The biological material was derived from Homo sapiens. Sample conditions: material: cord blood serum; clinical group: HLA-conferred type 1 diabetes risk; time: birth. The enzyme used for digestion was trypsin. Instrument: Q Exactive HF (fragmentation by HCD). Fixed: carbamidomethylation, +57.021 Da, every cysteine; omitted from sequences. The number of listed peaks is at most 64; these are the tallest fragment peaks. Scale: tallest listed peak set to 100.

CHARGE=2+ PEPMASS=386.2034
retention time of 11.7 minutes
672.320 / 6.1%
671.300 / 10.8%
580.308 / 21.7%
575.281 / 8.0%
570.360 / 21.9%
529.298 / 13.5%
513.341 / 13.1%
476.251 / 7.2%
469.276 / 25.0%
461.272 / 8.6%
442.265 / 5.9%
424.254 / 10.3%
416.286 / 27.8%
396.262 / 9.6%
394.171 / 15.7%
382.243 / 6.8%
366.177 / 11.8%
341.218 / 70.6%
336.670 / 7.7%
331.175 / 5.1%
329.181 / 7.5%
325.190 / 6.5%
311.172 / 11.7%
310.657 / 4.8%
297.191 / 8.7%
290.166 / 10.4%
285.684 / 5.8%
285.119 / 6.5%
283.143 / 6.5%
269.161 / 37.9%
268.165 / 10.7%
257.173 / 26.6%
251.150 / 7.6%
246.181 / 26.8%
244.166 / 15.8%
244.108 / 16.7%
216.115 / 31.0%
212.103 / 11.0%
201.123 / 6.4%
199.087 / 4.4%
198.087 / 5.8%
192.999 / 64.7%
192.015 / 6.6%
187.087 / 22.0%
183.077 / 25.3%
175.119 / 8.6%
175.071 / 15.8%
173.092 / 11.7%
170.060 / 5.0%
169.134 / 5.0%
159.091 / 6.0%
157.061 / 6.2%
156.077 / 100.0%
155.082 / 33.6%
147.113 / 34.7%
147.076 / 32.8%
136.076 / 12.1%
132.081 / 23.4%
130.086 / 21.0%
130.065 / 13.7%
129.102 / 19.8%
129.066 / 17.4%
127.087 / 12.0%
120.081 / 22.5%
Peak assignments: 147.076 (a2), 156.077 (y1), 157.061 (b2-H2O), 175.071 (b2), 251.150 (y2-H2O), 269.161 (y2), 285.119 (b3-H2O), 290.166 (y5-H2O++), 311.172 (int. QSL-H2O), 329.181 (int. QSL), 382.243 (y3), 442.265 (int. QSLL), 469.276 (y4), 580.308 (y5-NH3)
Putative peptide: SSQSLLH
Estimated confidence: 98%
Competing matches: none found
Modified residues: none
Chemical formula: C32H54N10O12
Precursor error: -0.0 ppm
Matched intensity: 27%
Cleavages seen: 5 of 6
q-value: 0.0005
Order not shown by the fragments: none